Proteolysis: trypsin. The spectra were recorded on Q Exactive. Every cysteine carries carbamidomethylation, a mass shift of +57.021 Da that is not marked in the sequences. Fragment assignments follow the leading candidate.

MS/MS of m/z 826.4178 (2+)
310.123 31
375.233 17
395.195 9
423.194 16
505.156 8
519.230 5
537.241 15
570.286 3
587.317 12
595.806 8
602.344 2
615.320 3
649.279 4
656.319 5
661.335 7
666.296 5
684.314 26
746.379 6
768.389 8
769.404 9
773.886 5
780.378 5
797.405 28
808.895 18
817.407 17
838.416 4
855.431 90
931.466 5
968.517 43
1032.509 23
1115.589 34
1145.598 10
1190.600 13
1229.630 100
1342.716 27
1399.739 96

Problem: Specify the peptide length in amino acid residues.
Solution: The peptide is 15 residues long.

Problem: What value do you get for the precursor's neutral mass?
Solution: The neutral mass is 1650.821 Da, from (m/z − 1.00728) × 2.

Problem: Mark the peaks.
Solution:
  375.233 y3
  519.230 b5-H2O
  537.241 b5
  570.286 y5-NH3
  587.317 y5
  615.320 y11++
  656.319 a6
  666.296 b6-H2O
  684.314 b6
  769.404 a7
  780.378 b7-NH3
  797.405 b7
  817.407 p-H2O++
  838.416 y8-NH3
  855.431 y8
  968.517 y9
  1115.589 y10
  1229.630 y11
  1342.716 y12
  1399.739 y13

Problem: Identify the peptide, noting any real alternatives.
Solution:
1) DHGINFIGPNPDSIR [confident, 99%]

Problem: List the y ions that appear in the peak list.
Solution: y3, y5, y8, y9, y10, y11, y12 and y13.

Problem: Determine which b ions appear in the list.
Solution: b5, b6 and b7.

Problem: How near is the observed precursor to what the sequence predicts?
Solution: Against the calculated m/z of 826.4130, the error is +5.8 ppm.